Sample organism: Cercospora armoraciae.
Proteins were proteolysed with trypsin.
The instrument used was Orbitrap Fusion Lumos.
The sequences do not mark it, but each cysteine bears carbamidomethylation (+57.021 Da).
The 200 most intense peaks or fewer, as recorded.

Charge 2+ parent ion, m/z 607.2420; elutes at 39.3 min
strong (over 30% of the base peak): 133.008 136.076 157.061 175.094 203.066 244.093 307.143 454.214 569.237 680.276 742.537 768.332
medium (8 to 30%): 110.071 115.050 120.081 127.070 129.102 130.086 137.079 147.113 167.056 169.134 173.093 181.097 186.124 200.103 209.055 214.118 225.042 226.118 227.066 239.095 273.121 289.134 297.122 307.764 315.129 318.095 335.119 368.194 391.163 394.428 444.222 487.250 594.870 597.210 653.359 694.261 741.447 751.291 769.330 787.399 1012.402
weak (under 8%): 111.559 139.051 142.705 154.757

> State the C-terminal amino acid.
It is lysine (K).

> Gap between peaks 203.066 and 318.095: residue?
Gap: 115.029 | Match: aspartate (D) | Residue mass: 115.027

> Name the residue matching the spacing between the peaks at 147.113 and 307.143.
The residue mass of cysteine (C) with carbamidomethylation is 160.031, which matches the gap of 160.030.

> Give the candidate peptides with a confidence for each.
1. SDDQAQDFCK [0.99]

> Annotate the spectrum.
F immonium at 120.08 | y1-H2O at 129.10 | y1-NH3 at 130.09 | y1 at 147.11 | b2 at 203.07 | y2-H2O at 289.13 | y2 at 307.14 | internal DQA at 315.13 | b3 at 318.10 | internal QDF at 391.16 | y3 at 454.21 | y4 at 569.24 | y5-NH3 at 680.28 | y6 at 768.33 | y6 13C at 769.33

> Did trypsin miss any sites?
Zero missed sites.

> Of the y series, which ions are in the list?
y1, y2, y3, y4 and y6.

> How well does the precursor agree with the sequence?
Theoretical m/z = 607.2431, thus error = -1.9 ppm.